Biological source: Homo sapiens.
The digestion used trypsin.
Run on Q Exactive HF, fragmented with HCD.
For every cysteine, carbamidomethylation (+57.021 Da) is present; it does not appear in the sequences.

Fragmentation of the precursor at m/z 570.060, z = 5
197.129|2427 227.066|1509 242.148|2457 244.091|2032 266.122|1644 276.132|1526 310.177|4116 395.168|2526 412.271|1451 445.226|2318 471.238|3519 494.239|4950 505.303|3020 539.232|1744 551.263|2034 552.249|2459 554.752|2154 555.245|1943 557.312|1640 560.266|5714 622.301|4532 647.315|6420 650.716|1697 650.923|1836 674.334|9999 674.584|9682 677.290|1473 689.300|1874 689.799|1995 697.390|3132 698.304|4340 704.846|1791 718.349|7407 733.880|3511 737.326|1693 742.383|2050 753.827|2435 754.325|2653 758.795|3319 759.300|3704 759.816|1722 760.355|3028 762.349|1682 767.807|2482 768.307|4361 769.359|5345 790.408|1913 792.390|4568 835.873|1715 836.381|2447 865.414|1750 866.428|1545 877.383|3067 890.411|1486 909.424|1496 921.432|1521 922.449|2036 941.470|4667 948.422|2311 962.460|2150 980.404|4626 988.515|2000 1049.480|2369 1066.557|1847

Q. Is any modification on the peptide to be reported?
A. None to report.

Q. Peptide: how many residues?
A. 25 residues long.

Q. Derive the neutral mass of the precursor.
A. First m/z − 1.00728, then × 5: 2845.264 Da.

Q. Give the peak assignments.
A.
266.122  b2
395.168  b3
412.271  y3
494.239  b4
539.232  b9++
560.266  y10-NH3++
622.301  b5
689.300  y13-H2O++
689.799  y13-NH3++
698.304  y13++
737.326  b6
742.383  y6
753.827  y14-NH3++
754.325  y14-NH3++ 13C
762.349  y14++
835.873  y15++
836.381  y15++ 13C
962.460  y8
980.404  b8

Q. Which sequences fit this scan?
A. HQEVQDQDPVFQGSDSSGYQSDHKK
How sure: firm, 99%

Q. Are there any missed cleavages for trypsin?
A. 1, C-terminal to K24.

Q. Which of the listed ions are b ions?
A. b2, b3, b4, b5, b6, b8 and b9.